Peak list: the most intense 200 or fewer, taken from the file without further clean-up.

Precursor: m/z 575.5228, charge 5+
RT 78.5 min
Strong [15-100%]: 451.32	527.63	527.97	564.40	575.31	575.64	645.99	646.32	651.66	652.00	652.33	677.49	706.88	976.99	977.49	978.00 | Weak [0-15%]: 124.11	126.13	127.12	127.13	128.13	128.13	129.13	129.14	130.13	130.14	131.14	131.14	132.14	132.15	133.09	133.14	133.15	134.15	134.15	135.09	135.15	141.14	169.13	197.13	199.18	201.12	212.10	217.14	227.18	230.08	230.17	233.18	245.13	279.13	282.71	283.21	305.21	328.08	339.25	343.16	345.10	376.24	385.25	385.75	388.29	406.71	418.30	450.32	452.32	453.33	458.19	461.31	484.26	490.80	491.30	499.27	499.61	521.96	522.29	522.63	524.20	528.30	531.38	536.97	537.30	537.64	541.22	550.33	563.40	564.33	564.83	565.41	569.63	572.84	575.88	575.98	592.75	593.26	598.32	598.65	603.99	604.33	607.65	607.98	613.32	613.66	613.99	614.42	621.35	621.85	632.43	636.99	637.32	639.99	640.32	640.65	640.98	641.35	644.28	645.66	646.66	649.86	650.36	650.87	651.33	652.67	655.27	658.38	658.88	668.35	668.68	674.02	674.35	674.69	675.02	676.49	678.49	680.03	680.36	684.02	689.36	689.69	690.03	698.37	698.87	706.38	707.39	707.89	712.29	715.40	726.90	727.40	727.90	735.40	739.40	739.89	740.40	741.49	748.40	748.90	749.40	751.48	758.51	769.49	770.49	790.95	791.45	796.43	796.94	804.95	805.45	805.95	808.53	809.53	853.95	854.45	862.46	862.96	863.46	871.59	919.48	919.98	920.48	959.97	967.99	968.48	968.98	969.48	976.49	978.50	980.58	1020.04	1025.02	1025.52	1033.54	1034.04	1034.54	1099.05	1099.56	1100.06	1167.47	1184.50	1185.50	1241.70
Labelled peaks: y1 +K(+304.21) 451.32, y2 +I 564.40, y2²⁺ 282.71, y3 +L 677.49, y3²⁺ 339.25, y4 +M 808.53, y5²⁺ +I 461.31, b1 +(+304.21)-I 418.30, b2 +I 531.38, b3 +T 632.43, b4 +H 769.49, b4²⁺ 385.25, b6 +PN 980.58, b6²⁺ 490.80, b7²⁺ +F 564.33, b8 +N 1241.70, b8²⁺ 621.35, b9²⁺ +G 649.86, b10²⁺ +N 706.88, b11²⁺ +T(-18.01) 748.40, b12²⁺ +L 804.95, b13²⁺ +D 862.46, b14²⁺ +N 919.48, b15²⁺ +D 976.99, b16²⁺ +I 1033.54, b17²⁺ +M 1099.05, b3-H2O 614.42, b4-H2O 751.48, b4-H2O²⁺ 376.24, b9-NH3²⁺ 641.35, b10-NH3²⁺ 698.37, b11-H2O²⁺ 739.40, b11-NH3²⁺ 739.89, b12-NH3²⁺ 796.43, b13-NH3²⁺ 853.95, b15-H2O²⁺ 967.99, b15-NH3²⁺ 968.48, b16-NH3²⁺ 1025.02, a4 741.49, T(-18.01)L-CO internal 169.13, T(-18.01)L internal 197.13, LI-CO internal 199.18, PN internal 212.10, IM-CO internal 217.14, LI internal 227.18, DN internal 230.08, IM internal 245.13, LDN internal 343.16, DND internal 345.10, LDND internal 458.19, PNFNGN internal 644.28, whole tag 305.21, reporter 126.13, reporter 127.12, reporter 127.13, reporter 128.13, reporter 128.13, reporter 129.13, reporter 129.14, reporter 130.13, reporter 130.14, reporter 131.14, reporter 131.14, reporter 132.14, reporter 132.15, reporter 133.14, reporter 133.15, reporter 134.15, reporter 134.15, reporter 135.15, y2²⁺+i 283.21, b4²⁺+i 385.75, y1+i 452.32, y1+2i 453.33, b6²⁺+i 491.30, b7²⁺+i 564.83, y2+i 565.41, b8²⁺+i 621.85, b9²⁺+i 650.36, b9²⁺+2i 650.87, y3+i 678.49, b10-NH3²⁺+i 698.87, b10²⁺+i 707.39, b10²⁺+2i 707.89, b11-NH3²⁺+i 740.40, b11²⁺+i 748.90, b11²⁺+2i 749.40, b4+i 770.49, b12-NH3²⁺+i 796.94, b12²⁺+i 805.45, b12²⁺+2i 805.95, y4+i 809.53, b13-NH3²⁺+i 854.45, b13²⁺+i 862.96, b13²⁺+2i 863.46, b14²⁺+i 919.98, b14²⁺+2i 920.48, b15-NH3²⁺+i 968.98, b15-NH3²⁺+2i 969.48, b15²⁺+i 977.49, b15²⁺+2i 978.00, b15²⁺+3i 978.50, b16-NH3²⁺+i 1025.52, b16²⁺+i 1034.04, b16²⁺+2i 1034.54, b17²⁺+i 1099.56, b17²⁺+2i 1100.06
Peptide call: (+304.21)-IITHPNFNGNT(-18.01)LDNDIMLIK(+304.21) (very likely)
Elemental formula: C117[13C]14H211N29[15N]4O36S
Bonds covered: 18 of 19
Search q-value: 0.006
Organism: Sus scrofa
Precursor neutral mass: 2872.578 Da
Residues the ladder does not order: P5-N6

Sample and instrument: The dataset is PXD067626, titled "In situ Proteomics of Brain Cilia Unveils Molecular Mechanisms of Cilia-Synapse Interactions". The sample analysed here came from Mus musculus. Recorded for this sample: extract: streptavidin-enriched biotinylated proteins; fraction: fraction 8. Digest: trypsin. Fragmentation mode: HCD.